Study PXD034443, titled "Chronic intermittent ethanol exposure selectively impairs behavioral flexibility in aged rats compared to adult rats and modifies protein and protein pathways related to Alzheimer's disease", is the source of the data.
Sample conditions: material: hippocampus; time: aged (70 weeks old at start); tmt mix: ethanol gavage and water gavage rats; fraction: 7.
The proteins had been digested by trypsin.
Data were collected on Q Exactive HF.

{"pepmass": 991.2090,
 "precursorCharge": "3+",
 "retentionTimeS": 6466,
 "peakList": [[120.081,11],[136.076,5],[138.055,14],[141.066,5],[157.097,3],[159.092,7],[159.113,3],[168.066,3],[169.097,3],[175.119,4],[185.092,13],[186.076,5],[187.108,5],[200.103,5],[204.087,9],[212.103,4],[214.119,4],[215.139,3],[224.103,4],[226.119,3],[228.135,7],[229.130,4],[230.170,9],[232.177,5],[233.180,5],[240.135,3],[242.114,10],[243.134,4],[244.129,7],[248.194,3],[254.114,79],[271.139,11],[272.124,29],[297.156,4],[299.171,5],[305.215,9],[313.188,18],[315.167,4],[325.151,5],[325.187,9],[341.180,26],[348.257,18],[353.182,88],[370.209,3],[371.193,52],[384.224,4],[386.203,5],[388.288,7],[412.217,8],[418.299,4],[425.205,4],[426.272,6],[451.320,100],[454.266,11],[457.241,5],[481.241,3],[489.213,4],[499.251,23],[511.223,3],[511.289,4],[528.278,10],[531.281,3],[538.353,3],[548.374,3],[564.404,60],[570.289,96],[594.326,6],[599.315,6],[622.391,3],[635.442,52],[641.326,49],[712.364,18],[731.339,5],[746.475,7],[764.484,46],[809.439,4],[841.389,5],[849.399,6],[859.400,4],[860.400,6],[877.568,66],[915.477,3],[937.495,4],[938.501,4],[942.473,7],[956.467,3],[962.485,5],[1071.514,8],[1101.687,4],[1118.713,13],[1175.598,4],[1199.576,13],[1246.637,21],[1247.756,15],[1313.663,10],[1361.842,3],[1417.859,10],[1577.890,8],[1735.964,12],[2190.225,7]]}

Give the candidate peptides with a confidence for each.
1) [Acetyl]-AASVQAAAAPSGVLGTC[Carbamidomethyl]GLEQILEALK[TMTpro] - 99%

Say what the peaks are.
451.320: y1; 570.289: b6; 353.182: b4-H2O; 254.114: b3-H2O; 877.568: y5; 564.404: y2; 635.442: y3; 371.193: b4; 641.326: b7; 764.484: y4; 272.124: b3; 341.180: internal-PSGV; 499.251: b5; 712.364: b8; 1247.756: y8; 185.092: b2; 1118.713: y7; 1735.964: y13; 454.266: internal-PSGVL; 271.139: internal-QAA; 1417.859: y10; 242.114: internal-PSG; 305.215: whole tag; 1577.890: y11; 228.135: internal-VQ; 244.129: a3; 746.475: y4-H2O; 200.103: internal-QA; 299.171: internal-VQA; 187.108: internal-SV; 386.203: internal-ASVQ; 315.167: internal-SVQ; 297.156: internal-SVQ-H2O; 214.119: internal-AAA; 224.103: internal-PSG-H2O; 1101.687: y7-NH3; 243.134: internal-LE; 511.289: internal-PSGVLG; 159.113: internal-SV-CO; 370.209: internal-VQAA; 157.097: a2; 215.139: internal-LE-CO; 169.097: internal-AP; 240.135: internal-AAP; 481.241: b5-H2O